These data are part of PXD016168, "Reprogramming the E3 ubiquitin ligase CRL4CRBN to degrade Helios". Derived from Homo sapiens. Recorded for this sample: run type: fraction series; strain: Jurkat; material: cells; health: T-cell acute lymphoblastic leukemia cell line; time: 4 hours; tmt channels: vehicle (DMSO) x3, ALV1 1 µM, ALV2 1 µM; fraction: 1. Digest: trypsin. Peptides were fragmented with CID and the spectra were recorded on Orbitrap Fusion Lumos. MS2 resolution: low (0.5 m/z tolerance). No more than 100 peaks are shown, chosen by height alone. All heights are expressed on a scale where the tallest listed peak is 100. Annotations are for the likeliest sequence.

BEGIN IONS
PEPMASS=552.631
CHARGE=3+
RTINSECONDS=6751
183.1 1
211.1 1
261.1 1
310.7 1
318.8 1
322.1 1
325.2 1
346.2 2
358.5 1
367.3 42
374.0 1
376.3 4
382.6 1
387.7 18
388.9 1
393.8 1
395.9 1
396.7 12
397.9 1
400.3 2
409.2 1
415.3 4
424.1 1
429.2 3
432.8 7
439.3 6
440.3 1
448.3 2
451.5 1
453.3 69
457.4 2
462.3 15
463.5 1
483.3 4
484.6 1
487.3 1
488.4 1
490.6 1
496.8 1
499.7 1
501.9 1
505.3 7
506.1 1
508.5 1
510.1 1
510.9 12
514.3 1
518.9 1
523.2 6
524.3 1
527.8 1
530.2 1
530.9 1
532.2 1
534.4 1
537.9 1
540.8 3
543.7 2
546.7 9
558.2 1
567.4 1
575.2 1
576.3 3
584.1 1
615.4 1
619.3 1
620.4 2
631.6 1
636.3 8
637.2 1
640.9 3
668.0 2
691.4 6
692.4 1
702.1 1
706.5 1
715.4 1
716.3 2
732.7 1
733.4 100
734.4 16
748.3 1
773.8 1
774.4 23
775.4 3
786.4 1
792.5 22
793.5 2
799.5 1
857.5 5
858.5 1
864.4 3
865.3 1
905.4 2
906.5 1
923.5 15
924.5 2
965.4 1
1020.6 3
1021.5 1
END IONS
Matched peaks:
367.3 → y6(2+)
396.7 → b5(2+)
429.2 → a2
432.8 → y7(2+)
439.3 → b2-H2O
440.3 → b2-H2O M+1
453.3 → b6-H2O(2+)
462.3 → b6(2+)
483.3 → y8(2+)
505.3 → y4-H2O
506.1 → y4-H2O M+1
510.9 → b7(2+)
523.2 → y4
524.3 → y4 M+1
546.7 → prec-H2O(3+)
620.4 → b3
636.3 → y5
637.2 → y5 M+1
640.9 → y11-H2O(2+)
691.4 → b4
692.4 → b4 M+1
733.4 → y6
734.4 → y6 M+1
774.4 → b5-H2O
792.5 → b5
793.5 → b5 M+1
864.4 → y7
865.3 → y7 M+1
905.4 → b6-H2O
906.5 → b6-H2O M+1
923.5 → b6
924.5 → b6 M+1
1020.6 → b7
1021.5 → b7 M+1
Best hit: [TMT6plex]-QVYATMPINSFR [99%]
Molecular formula: C72[13C]4H119N18[15N]O20S | Cleavages seen: 6 of 11 | Order not fixed by the main ion series: Q1-Y3, N9-R12